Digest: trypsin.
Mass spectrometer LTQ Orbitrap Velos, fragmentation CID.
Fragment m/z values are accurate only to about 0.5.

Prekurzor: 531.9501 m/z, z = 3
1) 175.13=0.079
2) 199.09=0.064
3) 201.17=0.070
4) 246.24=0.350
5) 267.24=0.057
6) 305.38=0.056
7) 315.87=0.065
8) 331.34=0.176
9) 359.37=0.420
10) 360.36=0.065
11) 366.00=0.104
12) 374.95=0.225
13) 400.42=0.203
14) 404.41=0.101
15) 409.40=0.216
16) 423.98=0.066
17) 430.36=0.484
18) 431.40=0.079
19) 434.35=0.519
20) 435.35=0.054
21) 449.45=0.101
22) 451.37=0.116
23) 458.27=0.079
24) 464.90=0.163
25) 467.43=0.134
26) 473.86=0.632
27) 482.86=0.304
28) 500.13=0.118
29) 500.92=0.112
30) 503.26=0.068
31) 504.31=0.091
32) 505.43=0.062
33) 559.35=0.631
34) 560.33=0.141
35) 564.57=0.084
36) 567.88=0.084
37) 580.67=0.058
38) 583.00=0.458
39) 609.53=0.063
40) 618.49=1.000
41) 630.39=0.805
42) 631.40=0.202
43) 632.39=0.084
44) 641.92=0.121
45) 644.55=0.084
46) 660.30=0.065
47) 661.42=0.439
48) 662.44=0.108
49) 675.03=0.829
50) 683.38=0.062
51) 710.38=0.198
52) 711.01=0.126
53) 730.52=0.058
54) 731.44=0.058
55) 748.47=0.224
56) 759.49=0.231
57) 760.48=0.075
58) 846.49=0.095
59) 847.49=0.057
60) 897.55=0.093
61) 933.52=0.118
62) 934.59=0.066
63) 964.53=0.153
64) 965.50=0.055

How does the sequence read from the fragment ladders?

The precursor sits at m/z 531.9501 with charge 3+, so the neutral mass is 1592.828 Da.

The y ions, taken from the C-terminus, build up from water plus a proton (19.018):
y1 175.13: +156.11 = R
y2 246.24: +71.11 = A
y3 359.37: +113.13 = L/I
y4 430.36: +70.99 = A
y5 559.35: +128.99 = E
y6 630.39: +71.04 = A
y7 759.49: +129.10 = E
y8 846.49: +87.00 = S
y9 933.52: +87.03 = S
Mass difference, last y ion to MH+: 660.32 = an open gap

b fragments, read from the N-terminus, starting with one proton (1.007):
b1 434.35: +433.34 = E with the terminal +304.21
b3 661.42: +227.07 = a gap that may be A + R, or L/I + N, or Q + V (this step gives no order)
b4 748.47: +87.05 = S
b6 964.53: +216.06 = a gap that may be D + T, or E + S (this step gives no order)

The steps fix [+304.2054]-E[gap 227.07]SSEAEALAR, where a mass stands for residues that they leave open. Mass does not tell L from I, so L stands for either.

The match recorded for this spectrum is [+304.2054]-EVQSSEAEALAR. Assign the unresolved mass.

- VQ: calculated 227.127, observed 227.07
Calculated mass 1592.831 Da; observed 1592.828 Da.

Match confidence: almost certain
Fragment annotation: 175.13 (y(1)), 246.24 (y(2)), 359.37 (y(3)), 430.36 (y(4)), 559.35 (y(5)), 630.39 (y(6)), 315.87 (y(6)²⁺), 759.49 (y(7)), 846.49 (y(8)), 423.98 (y(8)²⁺), 933.52 (y(9)), 467.43 (y(9)²⁺), 434.35 (b(1)), 661.42 (b(3)), 748.47 (b(4)), 374.95 (b(4)²⁺), 964.53 (b(6)), 482.86 (b(6)²⁺), 583.00 (b(8)²⁺), 618.49 (b(9)²⁺), 675.03 (b(10)²⁺), 710.38 (b(11)²⁺), 458.27 (y(9)-H2O²⁺), 730.52 (b(4)-H2O), 731.44 (b(4)-NH3), 473.86 (b(6)-H2O²⁺), 609.53 (b(9)-H2O²⁺), 360.36 (y(3) M+1), 431.40 (y(4) M+1), 435.35 (b(1) M+1), 560.33 (y(5) M+1), 631.40 (y(6) M+1), 662.44 (b(3) M+1), 760.48 (y(7) M+1), 847.49 (y(8) M+1), 934.59 (y(9) M+1), 965.50 (b(6) M+1)